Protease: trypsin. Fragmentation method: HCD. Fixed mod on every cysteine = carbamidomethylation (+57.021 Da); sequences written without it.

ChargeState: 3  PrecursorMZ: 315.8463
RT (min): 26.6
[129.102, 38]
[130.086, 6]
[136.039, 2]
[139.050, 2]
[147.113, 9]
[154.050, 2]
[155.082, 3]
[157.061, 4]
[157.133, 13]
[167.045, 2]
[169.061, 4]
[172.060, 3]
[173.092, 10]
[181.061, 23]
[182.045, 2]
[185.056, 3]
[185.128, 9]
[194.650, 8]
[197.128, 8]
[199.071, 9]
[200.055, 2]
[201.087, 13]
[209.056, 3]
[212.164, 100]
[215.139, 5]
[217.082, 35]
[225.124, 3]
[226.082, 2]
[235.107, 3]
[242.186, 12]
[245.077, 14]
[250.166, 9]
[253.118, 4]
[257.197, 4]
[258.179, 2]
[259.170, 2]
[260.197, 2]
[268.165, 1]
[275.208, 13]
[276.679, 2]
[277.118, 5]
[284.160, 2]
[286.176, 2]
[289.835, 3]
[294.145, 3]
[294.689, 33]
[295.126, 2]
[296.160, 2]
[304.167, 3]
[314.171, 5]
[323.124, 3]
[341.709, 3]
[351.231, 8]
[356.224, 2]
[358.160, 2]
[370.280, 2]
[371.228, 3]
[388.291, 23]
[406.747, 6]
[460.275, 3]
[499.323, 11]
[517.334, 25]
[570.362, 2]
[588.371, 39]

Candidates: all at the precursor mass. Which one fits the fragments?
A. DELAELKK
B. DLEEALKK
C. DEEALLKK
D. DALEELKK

Selected: A, DELAELKK. Matched b and y ions per candidate: 11 for A, 7 for B, 6 for C and 6 for D.

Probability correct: 99%
Ions assigned: 588.371 = y(5), 129.102 = y(1)-H2O, 217.082 = a(2), 294.689 = y(5)++, 517.334 = y(4), 388.291 = y(3), 245.077 = b(2), 275.208 = y(2), 201.087 = int(AE), 157.133 = int(LA-CO), 242.186 = int(LK), 499.323 = y(4)-H2O, 173.092 = int(AE-CO), 147.113 = y(1), 185.128 = int(LA), 250.166 = y(4)-H2O++, 351.231 = y(6)++, 194.650 = y(3)++, 130.086 = y(1)-NH3, 406.747 = y(7)-H2O++, 314.171 = int(ELA), 257.197 = y(2)-H2O, 371.228 = int(ELK), 259.170 = y(4)++, 258.179 = y(2)-NH3, 296.160 = int(ELA-H2O), 570.362 = y(5)-H2O, 358.160 = b(3), 370.280 = y(3)-H2O, 286.176 = y(5)-NH3++